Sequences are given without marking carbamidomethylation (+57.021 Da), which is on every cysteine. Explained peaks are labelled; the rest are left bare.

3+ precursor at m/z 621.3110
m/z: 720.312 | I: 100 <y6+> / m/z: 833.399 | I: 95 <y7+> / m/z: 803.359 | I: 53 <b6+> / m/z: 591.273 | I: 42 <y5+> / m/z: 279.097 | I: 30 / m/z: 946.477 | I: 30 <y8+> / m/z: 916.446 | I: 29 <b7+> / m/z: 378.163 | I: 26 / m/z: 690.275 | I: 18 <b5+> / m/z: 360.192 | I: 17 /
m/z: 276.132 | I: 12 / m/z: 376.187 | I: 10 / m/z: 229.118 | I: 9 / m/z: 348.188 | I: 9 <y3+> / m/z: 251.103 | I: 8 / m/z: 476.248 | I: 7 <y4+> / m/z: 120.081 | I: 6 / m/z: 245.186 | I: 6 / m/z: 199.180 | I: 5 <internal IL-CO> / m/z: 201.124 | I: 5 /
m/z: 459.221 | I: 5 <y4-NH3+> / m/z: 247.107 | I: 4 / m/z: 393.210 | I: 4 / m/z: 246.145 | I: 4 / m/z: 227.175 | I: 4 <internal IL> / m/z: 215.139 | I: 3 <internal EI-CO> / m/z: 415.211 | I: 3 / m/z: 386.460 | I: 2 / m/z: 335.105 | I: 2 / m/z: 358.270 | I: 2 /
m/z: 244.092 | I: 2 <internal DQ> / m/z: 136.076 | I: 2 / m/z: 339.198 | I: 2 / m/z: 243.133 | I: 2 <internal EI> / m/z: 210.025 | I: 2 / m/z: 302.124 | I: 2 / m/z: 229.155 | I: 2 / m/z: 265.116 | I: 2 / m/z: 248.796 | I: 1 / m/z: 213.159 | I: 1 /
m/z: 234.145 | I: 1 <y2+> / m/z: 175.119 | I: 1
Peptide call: (carb)-KMEEEILLLEDQNSK [85%]
PTMs: carbamylation on the N-terminus | Molecular formula: C78H132N20O30S | Error: -1.5 ppm | Explained intensity: 71% | Bond coverage: 9 of 14 | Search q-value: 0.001 | Organism: Homo sapiens | Neutral mass: 1860.911 Da | Residues whose order the peaks leave open: K1-E5, S14-K15

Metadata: Organism of origin: Homo sapiens. Proteolytic enzyme: trypsin. Mass spectrometer: Q Exactive.